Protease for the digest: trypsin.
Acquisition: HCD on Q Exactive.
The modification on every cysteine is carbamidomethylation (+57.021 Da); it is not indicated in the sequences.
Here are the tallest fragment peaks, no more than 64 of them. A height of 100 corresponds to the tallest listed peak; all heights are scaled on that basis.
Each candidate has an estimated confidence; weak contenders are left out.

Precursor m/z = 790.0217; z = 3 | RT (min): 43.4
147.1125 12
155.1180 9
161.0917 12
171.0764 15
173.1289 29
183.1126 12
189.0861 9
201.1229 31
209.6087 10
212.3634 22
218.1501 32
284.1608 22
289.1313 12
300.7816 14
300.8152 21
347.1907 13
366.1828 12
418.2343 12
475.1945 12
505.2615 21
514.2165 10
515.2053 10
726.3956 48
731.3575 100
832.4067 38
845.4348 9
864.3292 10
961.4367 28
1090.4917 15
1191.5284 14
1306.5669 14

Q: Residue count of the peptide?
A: 22 amino acid residues.

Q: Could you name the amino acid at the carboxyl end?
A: Lysine (K).

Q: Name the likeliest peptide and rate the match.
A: LSTSQDAACKDTEETPESAEAK
Assignment confidence: 0.99

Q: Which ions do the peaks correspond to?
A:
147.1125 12 y(1)
155.1180 9 ?
161.0917 12 internal ST-CO
171.0764 15 internal ST-H2O
173.1289 29 a(2)
183.1126 12 b(2)-H2O
189.0861 9 internal ST
201.1229 31 b(2)
209.6087 10 ?
212.3634 22 ?
218.1501 32 y(2)
284.1608 22 b(3)-H2O
289.1313 12 internal CK
300.7816 14 ?
300.8152 21 ?
347.1907 13 y(3)
366.1828 12 y(7)^2+
418.2343 12 y(4)
475.1945 12 internal ACKD
505.2615 21 y(5)
514.2165 10 internal PESAE
515.2053 10 ?
726.3956 48 ?
731.3575 100 y(7)
832.4067 38 y(8)
845.4348 9 ?
864.3292 10 ?
961.4367 28 y(9)
1090.4917 15 y(10)
1191.5284 14 y(11)
1306.5669 14 y(12)

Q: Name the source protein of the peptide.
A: Protein phosphatase 6, regulatory subunit 3 (Ppp6r3, A0ABK0LZ23), residues 828 to 849 (shared; other genes: 1).

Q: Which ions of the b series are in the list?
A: b2.